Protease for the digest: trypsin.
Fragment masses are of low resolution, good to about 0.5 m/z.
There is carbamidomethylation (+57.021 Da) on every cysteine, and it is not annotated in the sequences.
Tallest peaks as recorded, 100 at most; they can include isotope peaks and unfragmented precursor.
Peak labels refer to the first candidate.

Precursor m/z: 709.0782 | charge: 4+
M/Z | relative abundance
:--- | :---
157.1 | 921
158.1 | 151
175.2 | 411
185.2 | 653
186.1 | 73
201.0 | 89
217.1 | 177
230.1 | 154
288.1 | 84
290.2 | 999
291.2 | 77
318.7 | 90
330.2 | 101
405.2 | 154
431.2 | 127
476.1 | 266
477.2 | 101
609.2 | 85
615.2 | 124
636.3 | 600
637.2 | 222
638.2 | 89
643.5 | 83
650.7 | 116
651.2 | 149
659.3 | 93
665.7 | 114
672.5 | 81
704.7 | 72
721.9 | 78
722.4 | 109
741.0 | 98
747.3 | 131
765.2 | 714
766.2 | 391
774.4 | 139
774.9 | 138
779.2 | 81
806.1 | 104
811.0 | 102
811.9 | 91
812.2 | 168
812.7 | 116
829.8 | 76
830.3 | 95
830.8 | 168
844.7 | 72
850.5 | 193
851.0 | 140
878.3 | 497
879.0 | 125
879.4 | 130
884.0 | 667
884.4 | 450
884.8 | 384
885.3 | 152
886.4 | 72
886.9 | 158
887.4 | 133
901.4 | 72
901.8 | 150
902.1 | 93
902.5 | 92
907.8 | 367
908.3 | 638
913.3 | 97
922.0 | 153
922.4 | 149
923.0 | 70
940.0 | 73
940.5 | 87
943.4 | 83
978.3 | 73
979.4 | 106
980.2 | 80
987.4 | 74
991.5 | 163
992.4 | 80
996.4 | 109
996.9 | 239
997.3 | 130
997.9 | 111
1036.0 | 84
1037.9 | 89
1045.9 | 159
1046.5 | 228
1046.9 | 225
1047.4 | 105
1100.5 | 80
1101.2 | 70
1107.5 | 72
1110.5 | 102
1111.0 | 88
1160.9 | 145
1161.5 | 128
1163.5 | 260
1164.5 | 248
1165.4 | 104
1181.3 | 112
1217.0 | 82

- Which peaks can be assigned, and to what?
  290.2 -> y2 | 157.1 -> y1-H2O or a2 | 765.2 -> y6 | 884.0 -> y22³⁺ | 185.2 -> b2 | 636.3 -> y5 | 878.3 -> y7 | 175.2 -> y1 | 766.2 -> y6 iso1 | 907.8 -> y23³⁺ | 476.1 -> y4 | 1163.5 -> y10 | 637.2 -> y5 iso1 | 991.5 -> y8 | 405.2 -> y3 | 922.0 -> b16²⁺ | 747.3 -> y6-H2O | 996.4 -> y16²⁺ | 811.0 -> y13²⁺ | 477.2 -> y4 iso1 | 318.7 -> y5²⁺ | 1217.0 -> y20²⁺ | 992.4 -> y8 iso1 | 721.9 -> y12-H2O²⁺ | 987.4 -> y16-H2O²⁺ | 978.3 -> b17²⁺ | 704.7 -> prec-H2O⁴⁺ | 1101.2 -> y18-H2O²⁺

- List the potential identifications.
  #1 LATDLTKVNKECCHGDLLECADDR [99%]